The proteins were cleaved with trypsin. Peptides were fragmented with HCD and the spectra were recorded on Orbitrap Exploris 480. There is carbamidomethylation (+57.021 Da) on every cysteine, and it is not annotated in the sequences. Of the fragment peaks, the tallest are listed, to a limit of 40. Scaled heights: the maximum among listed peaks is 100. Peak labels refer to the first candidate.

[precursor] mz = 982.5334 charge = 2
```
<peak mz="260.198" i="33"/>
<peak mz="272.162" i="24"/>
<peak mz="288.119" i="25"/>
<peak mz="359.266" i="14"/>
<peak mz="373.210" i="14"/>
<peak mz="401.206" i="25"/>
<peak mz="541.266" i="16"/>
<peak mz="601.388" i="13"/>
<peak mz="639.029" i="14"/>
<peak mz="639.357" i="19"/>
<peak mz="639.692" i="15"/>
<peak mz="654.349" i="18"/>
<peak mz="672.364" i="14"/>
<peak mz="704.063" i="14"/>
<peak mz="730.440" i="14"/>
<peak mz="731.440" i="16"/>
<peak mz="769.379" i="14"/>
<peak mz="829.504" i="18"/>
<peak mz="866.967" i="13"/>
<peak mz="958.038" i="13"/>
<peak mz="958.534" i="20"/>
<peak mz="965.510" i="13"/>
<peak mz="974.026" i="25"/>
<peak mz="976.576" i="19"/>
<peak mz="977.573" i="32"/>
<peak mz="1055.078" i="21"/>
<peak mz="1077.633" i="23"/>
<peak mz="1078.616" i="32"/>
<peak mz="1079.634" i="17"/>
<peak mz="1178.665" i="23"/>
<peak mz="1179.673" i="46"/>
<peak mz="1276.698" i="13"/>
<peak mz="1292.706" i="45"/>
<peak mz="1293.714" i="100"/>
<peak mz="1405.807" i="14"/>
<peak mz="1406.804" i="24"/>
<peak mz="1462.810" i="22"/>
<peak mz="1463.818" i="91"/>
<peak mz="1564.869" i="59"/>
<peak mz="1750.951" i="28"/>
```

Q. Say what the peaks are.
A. 260.20 is y2 +LK; 359.27 is y3 +V; 601.39 is y5 +EL; 730.44 is y6 +E; 829.50 is y7 +V; 976.58 is y8 +F; 1077.63 is y9 +T; 1178.67 is y10 +T; 1292.71 is y11 +N; 1405.81 is y12 +L; 1462.81 is y13 +G; 272.16 is b3 +TLG; 401.21 is b4 +E; 672.36 is b7 +TGL; 866.97 is y16-NH3 2+; 541.27 is b6-H2O; 654.35 is b7-H2O; 769.38 is b8-NH3; 373.21 is a4; 974.03 is precursor-NH3 2+; 288.12 is int(GET); 1406.80 is y12 13C

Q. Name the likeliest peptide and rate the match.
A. TLGETGLNTTFVEELVLK, probability 99%

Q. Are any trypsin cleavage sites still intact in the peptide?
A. None present.

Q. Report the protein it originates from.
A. ATPase (MXAN_3976, Q1D5B7), residues 141 to 158.